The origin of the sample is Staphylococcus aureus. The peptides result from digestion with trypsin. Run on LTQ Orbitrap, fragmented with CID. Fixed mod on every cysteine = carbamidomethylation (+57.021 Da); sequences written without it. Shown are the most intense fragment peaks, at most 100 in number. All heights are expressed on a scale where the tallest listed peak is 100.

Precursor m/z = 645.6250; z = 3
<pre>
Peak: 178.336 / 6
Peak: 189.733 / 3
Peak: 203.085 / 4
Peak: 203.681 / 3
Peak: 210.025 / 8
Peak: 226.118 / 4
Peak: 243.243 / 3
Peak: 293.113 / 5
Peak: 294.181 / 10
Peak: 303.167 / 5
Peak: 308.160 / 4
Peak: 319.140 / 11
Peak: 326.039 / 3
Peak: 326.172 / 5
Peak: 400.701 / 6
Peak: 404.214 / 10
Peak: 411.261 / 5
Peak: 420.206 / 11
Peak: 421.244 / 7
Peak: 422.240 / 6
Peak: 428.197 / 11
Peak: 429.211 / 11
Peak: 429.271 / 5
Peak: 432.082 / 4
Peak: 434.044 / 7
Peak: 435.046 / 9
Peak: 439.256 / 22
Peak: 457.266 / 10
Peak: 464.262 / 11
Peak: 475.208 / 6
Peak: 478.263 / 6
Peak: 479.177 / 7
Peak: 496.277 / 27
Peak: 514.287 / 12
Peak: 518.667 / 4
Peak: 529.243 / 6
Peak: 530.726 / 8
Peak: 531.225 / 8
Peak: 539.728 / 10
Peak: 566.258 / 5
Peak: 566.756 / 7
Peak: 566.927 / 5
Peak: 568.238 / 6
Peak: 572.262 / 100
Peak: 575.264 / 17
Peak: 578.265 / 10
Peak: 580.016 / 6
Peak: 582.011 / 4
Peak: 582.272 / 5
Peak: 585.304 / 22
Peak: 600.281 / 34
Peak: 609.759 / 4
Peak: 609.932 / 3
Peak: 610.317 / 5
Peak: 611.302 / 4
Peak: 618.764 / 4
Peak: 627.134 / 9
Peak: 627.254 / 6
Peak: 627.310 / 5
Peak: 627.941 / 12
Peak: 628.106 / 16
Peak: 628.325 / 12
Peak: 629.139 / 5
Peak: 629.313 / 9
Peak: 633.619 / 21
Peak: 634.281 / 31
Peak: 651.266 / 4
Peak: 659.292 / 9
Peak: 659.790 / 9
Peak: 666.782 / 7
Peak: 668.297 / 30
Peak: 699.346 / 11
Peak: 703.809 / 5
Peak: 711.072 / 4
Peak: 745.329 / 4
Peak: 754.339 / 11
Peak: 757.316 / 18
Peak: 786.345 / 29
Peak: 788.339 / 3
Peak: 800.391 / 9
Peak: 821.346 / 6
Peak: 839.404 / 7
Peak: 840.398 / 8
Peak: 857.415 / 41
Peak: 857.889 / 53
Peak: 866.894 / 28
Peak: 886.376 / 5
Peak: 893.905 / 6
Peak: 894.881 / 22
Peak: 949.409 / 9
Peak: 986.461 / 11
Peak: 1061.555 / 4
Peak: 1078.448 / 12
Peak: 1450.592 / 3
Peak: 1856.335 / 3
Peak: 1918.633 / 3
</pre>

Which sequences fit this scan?
MAPQTAGEYEGTNYQFK
Confidence: almost certain

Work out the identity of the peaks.
857.889 [y15-H2O²⁺], 857.415 [y7], 600.281 [b6], 668.297 [y11²⁺], 786.345 [b8], 866.894 [y15²⁺], 585.304 [y4], 575.264 [y9²⁺], 1078.448 [b10], 428.197 [b4], 420.206 [y7-H2O²⁺], 754.339 [y13²⁺], 699.346 [y5], 986.461 [y8], 429.211 [y7²⁺], 578.265 [y15³⁺], 294.181 [y2], 949.409 [b9], 659.790 [y11-H2O²⁺ M+1], 659.292 [y11-H2O²⁺], 800.391 [y6], 566.756 [y9-NH3²⁺], 479.177 [int GEYE], 839.404 [y7-H2O], 400.701 [y6²⁺], 422.240 [y3], 529.243 [b5], 893.905 [y16-NH3²⁺], 293.113 [int EY], 703.809 [y12²⁺], 566.258 [y9-H2O²⁺], 582.272 [b6-H2O], 745.329 [y13-H2O²⁺], 226.118 [int PQ], 203.085 [b2]